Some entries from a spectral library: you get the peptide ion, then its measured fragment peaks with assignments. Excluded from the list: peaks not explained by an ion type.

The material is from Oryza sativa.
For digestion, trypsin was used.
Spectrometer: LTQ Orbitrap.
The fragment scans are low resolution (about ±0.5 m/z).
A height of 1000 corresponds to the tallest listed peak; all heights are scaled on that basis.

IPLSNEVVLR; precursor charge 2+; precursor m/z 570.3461
> '211.00': 33 [b2]
> '288.13': 20 [y2]
> '387.42': 34 [y3]
> '514.08': 1000 [y9²⁺]
> '561.64': 160 [prec-H2O²⁺]
> '729.34': 38 [y6]
> '753.36': 25 [b7]
> '816.48': 126 [y7]
> '929.54': 109 [y8]
Probability correct: 0.99

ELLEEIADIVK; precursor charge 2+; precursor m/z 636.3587
> '242.99': 357 [b2]
> '467.13': 222 [b4-H2O]
> '474.16': 697 [y4]
> '515.17': 312 [y9²⁺]
> '545.27': 779 [y5]
> '614.09': 170 [b5]
> '658.34': 607 [y6]
> '787.59': 1000 [y7]
> '798.39': 228 [b7]
> '913.20': 184 [b8]
> '916.49': 666 [y8]
> '1029.30': 748 [y9]
Probability correct: 0.99

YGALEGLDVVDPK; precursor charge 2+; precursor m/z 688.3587
> '221.12': 42 [b2]
> '226.13': 34 [y2-H2O]
> '244.16': 263 [y2]
> '292.05': 92 [b3]
> '359.17': 156 [y3]
> '377.20': 46 [a4]
> '405.03': 67 [b4]
> '458.11': 43 [y4]
> '516.06': 39 [b5-H2O]
> '534.14': 168 [b5]
> '557.15': 68 [y5]
> '573.04': 24 [b6-H2O]
> '591.28': 21 [b6]
> '672.28': 175 [y6]
> '704.17': 26 [b7]
> '819.11': 46 [b8]
> '842.32': 379 [y8]
> '918.24': 102 [b9]
> '971.37': 361 [y9]
> '999.35': 47 [b10-H2O]
> '1017.30': 352 [b10]
> '1084.43': 104 [y10]
> '1132.21': 1000 [b11]
> '1155.47': 28 [y11]
Probability correct: 0.99